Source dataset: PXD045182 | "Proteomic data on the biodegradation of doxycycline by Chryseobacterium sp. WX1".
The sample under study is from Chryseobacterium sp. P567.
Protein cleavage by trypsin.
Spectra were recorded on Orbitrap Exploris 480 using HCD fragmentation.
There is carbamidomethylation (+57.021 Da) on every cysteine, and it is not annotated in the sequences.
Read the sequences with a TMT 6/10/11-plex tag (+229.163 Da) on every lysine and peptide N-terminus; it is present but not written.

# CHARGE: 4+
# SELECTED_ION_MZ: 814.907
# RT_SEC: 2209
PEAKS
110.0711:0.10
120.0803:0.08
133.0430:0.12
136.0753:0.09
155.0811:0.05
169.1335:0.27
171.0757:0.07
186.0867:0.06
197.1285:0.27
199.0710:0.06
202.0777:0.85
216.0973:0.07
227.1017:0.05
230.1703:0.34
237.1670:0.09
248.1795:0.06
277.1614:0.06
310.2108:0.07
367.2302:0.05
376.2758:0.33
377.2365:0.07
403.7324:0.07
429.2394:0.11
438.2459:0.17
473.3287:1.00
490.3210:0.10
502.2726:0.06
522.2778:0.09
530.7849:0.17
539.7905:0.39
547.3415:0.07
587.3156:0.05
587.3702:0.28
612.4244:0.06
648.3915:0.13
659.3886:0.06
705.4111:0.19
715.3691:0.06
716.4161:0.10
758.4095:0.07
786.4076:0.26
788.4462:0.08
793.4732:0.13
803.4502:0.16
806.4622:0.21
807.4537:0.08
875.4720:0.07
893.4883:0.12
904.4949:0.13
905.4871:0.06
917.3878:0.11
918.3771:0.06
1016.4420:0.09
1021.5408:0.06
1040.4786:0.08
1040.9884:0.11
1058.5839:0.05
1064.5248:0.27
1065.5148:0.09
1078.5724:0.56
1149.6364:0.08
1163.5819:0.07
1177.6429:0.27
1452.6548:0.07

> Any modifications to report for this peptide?
Reportable modification: yes; deamidation on Q23.

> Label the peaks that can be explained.
376.2758 is y1, 473.3287 is y2, 237.1670 is y2++, 587.3702 is y3, 716.4161 is y4, 803.4502 is y5, 904.4949 is y6, 1064.5248 is y7, 1163.5819 is y8, 1452.6548 is y10, 1040.4786 is y16++, 377.2365 is b1, 490.3210 is b2, 547.3415 is b3, 648.3915 is b4, 705.4111 is b5, 806.4622 is b6, 893.4883 is b7, 1021.5408 is b8, 1078.5724 is b9, 1177.6429 is b10, 786.4076 is y5-NH3, 788.4462 is b6-H2O, 875.4720 is b7-H2O, 1149.6364 is a10, 169.1335 is internal-VP-CO, 186.0867 is internal-QG, 197.1285 is internal-VP, 216.0973 is internal-SQ, 310.2108 is internal-PVI, 367.2302 is internal-PVIG, 120.0803 is immonium F, 133.0430 is immonium C(cam), 230.1703 is intact tag, 1040.9884 is y16++ M+1

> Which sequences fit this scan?
FLGTGTSQGVPVIGCTCEVCTSQ(+0.98)NPK, probability 0.90; alternatively FLGTGTSQGVPVIGCTCEVCTSQN(+0.98)PK, probability 0.05

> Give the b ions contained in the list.
b1, b2, b3, b4, b5, b6, b7, b8, b9 and b10.

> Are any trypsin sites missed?
No site was missed.

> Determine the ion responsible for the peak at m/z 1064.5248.
The ion y7 gives the peak at m/z 1064.5248; it corresponds to the last 7 residues (CTSQNPK), charge 1+.